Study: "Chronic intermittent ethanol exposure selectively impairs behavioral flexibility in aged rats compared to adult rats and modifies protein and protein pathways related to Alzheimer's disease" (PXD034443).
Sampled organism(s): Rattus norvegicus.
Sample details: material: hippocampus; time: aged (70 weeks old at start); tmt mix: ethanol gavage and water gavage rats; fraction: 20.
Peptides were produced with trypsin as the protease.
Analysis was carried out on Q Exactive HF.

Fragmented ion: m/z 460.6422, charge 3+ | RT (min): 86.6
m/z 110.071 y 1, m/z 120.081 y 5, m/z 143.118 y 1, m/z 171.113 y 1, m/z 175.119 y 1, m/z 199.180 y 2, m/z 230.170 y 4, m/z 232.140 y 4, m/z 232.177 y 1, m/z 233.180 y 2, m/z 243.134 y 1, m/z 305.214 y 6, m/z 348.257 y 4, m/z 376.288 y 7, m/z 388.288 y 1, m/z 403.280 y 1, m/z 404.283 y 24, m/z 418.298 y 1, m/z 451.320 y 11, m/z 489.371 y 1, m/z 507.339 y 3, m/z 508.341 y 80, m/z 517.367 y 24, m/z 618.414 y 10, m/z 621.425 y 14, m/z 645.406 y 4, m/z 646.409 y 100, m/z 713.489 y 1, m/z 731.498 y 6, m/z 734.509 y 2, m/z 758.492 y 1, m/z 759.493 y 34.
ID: [TMTpro]-VLELLGK[TMTpro]
Posterior probability: 99%
Close rivals: -
Mass error: +0.2 ppm
Share of listed intensity explained: 90%
Backbone bonds with an ion: 6 of 6
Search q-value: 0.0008
Precursor neutral mass: 1378.905 Da
What each peak is: y1+ = 451.32, y2+ = 508.34, y3+ = 621.43, y4+ = 734.51, b1+ = 404.28, b2+ = 517.37, b3+ = 646.41, b4+ = 759.49, a1+ = 376.29, a2+ = 489.37, a3+ = 618.41, a4+ = 731.50, int(LG-CO) = 143.12, int(LG) = 171.11, int(LE) = 243.13, intact tag = 305.21